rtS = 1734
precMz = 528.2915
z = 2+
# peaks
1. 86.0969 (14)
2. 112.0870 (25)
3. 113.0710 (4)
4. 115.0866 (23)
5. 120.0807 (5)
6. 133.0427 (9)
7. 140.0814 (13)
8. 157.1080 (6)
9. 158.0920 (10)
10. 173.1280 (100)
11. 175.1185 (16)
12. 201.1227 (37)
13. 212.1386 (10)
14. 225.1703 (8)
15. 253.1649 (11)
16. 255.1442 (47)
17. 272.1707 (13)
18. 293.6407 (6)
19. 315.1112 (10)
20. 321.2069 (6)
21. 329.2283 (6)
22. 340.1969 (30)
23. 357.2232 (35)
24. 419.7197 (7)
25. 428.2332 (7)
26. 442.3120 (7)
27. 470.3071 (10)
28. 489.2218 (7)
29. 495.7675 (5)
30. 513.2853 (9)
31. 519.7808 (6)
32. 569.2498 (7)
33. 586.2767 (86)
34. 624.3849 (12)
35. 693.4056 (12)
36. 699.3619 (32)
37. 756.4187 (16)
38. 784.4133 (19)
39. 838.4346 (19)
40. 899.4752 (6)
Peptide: SIRLPGC[Carbamidomethyl]PR
Confidence: confident
Elemental formula: C44H78N16O12S | Precursor error: -2.0 ppm | Intensity explained: 84% | Neutral mass: 1054.568 Da | Peptide ends: one end was not made by the enzyme | Order taken from the database: S1-I2
Fragment annotation: {"immonium L/I": 86.0969, "immonium R-NH3": 112.0870, "immonium C(cam)": 133.0427, "y1-H2O": 157.1080, "y1-NH3": 158.0920, "a2": 173.1280, "y1": 175.1185, "b2": 201.1227, "y2-NH3": 255.1442, "y2": 272.1707, "y5²⁺": 293.6407, "internal-PGC[Carbamidomethyl]": 315.1112, "a3": 329.2283, "b3-NH3": 340.1969, "b3": 357.2232, "y7-NH3²⁺": 419.7197, "y7²⁺": 428.2332, "a4": 442.3120, "b4": 470.3071, "y4": 489.2218, "p-NH3²⁺": 519.7808, "y5-NH3": 569.2498, "y5": 586.2767, "b6": 624.3849, "y6": 699.3619, "a7": 756.4187, "b7": 784.4133, "y7-NH3": 838.4346}

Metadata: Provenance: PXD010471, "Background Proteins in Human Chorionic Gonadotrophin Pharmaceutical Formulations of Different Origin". The biological material was derived from Homo sapiens. Proteolytic enzyme: trypsin. Precursors were fragmented using HCD; instrument: Q Exactive.